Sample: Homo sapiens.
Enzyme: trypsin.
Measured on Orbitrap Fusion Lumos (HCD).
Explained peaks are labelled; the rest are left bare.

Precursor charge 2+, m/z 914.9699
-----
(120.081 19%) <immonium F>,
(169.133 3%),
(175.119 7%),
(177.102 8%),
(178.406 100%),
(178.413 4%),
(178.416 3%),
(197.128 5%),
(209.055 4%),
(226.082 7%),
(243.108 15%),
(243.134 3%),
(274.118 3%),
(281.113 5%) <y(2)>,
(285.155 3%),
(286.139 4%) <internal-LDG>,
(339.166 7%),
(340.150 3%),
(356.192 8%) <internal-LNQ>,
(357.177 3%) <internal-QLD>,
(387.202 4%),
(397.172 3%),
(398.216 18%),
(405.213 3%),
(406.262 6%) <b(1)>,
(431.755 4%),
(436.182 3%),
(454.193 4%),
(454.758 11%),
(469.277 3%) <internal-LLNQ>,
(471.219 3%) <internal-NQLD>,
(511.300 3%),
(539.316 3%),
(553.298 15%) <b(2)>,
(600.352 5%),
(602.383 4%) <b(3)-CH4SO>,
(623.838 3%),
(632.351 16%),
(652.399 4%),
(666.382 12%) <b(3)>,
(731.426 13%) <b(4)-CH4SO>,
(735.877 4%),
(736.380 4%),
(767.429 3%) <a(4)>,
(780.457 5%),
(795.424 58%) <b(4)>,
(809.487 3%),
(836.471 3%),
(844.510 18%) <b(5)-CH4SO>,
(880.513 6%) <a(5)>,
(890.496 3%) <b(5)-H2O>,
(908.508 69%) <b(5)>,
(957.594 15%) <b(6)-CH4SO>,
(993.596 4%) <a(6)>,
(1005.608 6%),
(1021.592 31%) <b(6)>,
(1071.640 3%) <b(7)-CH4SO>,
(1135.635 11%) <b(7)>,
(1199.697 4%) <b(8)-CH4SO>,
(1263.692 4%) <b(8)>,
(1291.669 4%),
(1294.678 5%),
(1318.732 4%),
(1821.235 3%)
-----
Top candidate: [TMTpro]-TM[Oxidation]LELLNQLDGFD (0.50) / [TMTpro]-TM[Oxidation]LELINQLDGFD (0.50)
Observed mass: 1827.925 Da